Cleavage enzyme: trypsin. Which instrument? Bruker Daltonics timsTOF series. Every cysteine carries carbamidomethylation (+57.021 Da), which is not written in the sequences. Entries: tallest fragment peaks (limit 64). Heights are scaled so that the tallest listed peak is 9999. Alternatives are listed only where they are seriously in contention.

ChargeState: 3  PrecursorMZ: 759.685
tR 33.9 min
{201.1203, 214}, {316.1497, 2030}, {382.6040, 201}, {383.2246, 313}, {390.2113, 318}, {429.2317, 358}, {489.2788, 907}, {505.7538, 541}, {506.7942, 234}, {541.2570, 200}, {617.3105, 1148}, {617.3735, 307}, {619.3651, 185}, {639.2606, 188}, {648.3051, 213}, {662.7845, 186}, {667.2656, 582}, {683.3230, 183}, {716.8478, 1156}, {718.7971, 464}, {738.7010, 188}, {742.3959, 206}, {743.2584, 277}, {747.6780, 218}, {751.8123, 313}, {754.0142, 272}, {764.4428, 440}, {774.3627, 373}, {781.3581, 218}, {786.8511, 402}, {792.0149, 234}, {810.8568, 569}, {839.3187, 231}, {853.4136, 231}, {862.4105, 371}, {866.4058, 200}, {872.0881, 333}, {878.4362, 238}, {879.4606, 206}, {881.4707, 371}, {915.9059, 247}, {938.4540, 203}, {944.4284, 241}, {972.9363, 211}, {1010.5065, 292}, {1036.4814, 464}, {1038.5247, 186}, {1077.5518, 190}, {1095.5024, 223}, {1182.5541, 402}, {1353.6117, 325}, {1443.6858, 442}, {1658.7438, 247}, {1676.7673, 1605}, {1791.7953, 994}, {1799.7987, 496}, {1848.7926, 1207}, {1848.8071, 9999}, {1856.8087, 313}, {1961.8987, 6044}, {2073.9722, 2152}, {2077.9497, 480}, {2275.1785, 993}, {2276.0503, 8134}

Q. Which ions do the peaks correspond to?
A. 1848.8071 -> y17, 1961.8987 -> y18, 316.1497 -> b3, 1676.7673 -> y15, 716.8478 -> y13^2, 1791.7953 -> y16, 489.2788 -> y5, 505.7538 -> y9^2, 764.4428 -> y7, 1182.5541 -> y11, 774.3627 -> y14^2, 429.2317 -> b4, 390.2113 -> y4, 617.3735 -> y6, 1010.5065 -> y9, 754.0142 -> prec-17^3, 915.9059 -> y17-18^2, 1658.7438 -> y15-18, 944.4284 -> b17^2, 1095.5024 -> b10, 972.9363 -> y18-17^2, 879.4606 -> y8

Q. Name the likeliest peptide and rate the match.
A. SDILGDEDHLGDMDFKVAGSR (0.99)

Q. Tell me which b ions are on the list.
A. b3, b4, b10 and b17.

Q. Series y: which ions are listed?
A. y4, y5, y6, y7, y8, y9, y11, y13, y14, y15, y16, y17 and y18.

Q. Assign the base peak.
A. Peak m/z 1848.8071 -> y17: the last 17 residues (GDEDHLGDMDFKVAGSR), charge 1+.